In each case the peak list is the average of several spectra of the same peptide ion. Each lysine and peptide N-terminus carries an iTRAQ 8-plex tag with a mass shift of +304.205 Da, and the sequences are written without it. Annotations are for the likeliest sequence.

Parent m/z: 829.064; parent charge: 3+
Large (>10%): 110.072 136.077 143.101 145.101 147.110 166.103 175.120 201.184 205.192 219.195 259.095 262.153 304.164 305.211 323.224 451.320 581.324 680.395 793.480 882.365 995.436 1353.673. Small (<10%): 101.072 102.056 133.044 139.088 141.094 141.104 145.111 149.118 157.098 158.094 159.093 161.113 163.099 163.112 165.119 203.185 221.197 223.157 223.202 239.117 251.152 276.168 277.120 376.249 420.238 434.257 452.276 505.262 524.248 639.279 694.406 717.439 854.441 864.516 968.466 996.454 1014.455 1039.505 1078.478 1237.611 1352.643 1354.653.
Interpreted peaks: 175.120 y1 +R; 262.153 y2 +S; 524.248 y4 +FD; 639.279 y5 +D; 882.365 y8 +GGE; 995.436 y9 +L; 452.276 b1 +F; 581.324 b2 +E; 680.395 b3 +V; 793.480 b4 +L; 864.516 b5 +A; 1353.673 b10; 158.094 y1-NH3; 223.157 internal-HL-CO; 239.117 internal-TH; 251.152 internal-HL; 102.056 imm. E; 110.072 imm. H; 305.211 cleaved tag; 996.454 y9 13C
Peptide call: FEVLATN[Deamidated]GDTHLGGEDFDSR
How sure: firm
Molecular formula: C100[13C]7H161N28[15N]O39
Backbone bonds with an ion: 12 of 19
Species: Escherichia coli
Residues the ladder does not order: T6-T10, G13-E15, F17-D18

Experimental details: Sample species: Escherichia coli. Acquired with HCD fragmentation.